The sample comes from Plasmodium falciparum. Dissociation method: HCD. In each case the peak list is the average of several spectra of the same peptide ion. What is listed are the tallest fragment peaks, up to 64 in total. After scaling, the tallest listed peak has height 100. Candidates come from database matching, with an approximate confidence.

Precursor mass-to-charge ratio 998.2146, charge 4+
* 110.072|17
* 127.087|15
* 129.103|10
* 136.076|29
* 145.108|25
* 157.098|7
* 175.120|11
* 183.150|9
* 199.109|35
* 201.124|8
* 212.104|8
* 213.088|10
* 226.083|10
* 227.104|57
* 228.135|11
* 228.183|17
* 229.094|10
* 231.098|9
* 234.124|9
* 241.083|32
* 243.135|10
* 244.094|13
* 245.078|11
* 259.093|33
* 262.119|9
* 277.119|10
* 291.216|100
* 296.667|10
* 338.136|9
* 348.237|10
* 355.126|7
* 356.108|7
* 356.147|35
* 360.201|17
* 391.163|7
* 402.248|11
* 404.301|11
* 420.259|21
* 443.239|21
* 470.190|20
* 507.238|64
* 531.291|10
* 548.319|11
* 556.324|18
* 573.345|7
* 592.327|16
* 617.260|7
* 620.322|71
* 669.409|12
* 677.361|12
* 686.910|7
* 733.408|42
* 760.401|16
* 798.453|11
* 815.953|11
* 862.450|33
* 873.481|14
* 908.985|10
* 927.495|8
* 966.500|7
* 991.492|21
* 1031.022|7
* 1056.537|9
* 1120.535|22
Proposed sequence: (itraq4)-SQM(ox)ILEEEPEENFEEDADEELNK(itraq4)LM(ox)EQEK(itraq4)
Posterior probability: 90%
Chemical formula: C159[13C]9H265N38[15N]3O66S2 | Theoretical neutral mass: 3988.8295 Da | Explained intensity: 57% | Cleavages seen: 11 of 28 | Order not shown by the fragments: S1-Q2, P9-M25
Annotated peaks: [(291.216, "y1"), (420.259, "y2"), (548.319, "y3"), (677.361, "y4"), (360.201, "b2"), (507.238, "b3"), (620.322, "b4"), (733.408, "b5"), (862.450, "b6"), (991.492, "b7"), (1120.535, "b8"), (402.248, "y2-H2O"), (531.291, "y3-NH3"), (760.401, "y5-CH4SO"), (873.481, "y6-CH4SO"), (443.239, "b3-CH4SO"), (556.324, "b4-CH4SO"), (669.409, "b5-CH4SO"), (798.453, "b6-CH4SO"), (927.495, "b7-CH4SO"), (1056.537, "b8-CH4SO"), (592.327, "a4"), (338.136, "internal EEP-H2O"), (356.147, "internal EEP"), (391.163, "internal ENF"), (470.190, "internal PEEN"), (617.260, "internal PEENF"), (145.108, "intact tag")]